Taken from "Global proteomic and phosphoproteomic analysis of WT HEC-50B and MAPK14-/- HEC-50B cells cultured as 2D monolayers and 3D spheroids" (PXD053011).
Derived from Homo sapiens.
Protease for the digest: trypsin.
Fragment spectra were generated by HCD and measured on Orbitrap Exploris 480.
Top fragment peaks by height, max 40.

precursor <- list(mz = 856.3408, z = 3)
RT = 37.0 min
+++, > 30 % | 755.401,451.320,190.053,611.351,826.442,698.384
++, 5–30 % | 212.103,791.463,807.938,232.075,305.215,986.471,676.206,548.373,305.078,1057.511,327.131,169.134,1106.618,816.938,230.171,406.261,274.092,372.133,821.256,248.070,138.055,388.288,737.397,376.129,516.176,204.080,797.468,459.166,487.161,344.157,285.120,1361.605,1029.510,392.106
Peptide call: [Acetyl]-M[Oxidation]DPNC[Carbamidomethyl]SC[Carbamidomethyl]SPVGSC[Carbamidomethyl]AC[Carbamidomethyl]AGSC[Carbamidomethyl]K[TMTpro], 99%
PTMs: acetylation on the N-terminus, oxidation on M1, carbamidomethylation on C5, carbamidomethylation on C7, carbamidomethylation on C13, carbamidomethylation on C15, carbamidomethylation on C19 and a TMTpro tag on K20
Explained intensity: 73%
Backbone bonds with an ion: 12 of 19
From protein: Metallothionein-1X (MT1X, P80297)
Order not shown by the fragments: P3-N4, S6-V10, G11-C13
Explained peaks:
- b1, 190.053
- int C[Carbamidomethyl]A-CO, 204.080
- int PN, 212.103
- int C[Carbamidomethyl]A, 232.075
- int C[Carbamidomethyl]S, 248.070
- b2, 305.078
- tag ion, 305.215
- int DPN, 327.131
- int PNC[Carbamidomethyl], 372.133
- int GSC[Carbamidomethyl]A, 376.129
- int C[Carbamidomethyl]AC[Carbamidomethyl], 392.106
- y1, 451.320
- int PNC[Carbamidomethyl]S, 459.166
- int DPNC[Carbamidomethyl], 487.161
- b4, 516.176
- y2, 611.351
- b5, 676.206
- y3, 698.384
- y4-H2O, 737.397
- y4, 755.401
- y5, 826.442
- y6, 986.471
- y7, 1057.511
- y10, 1361.605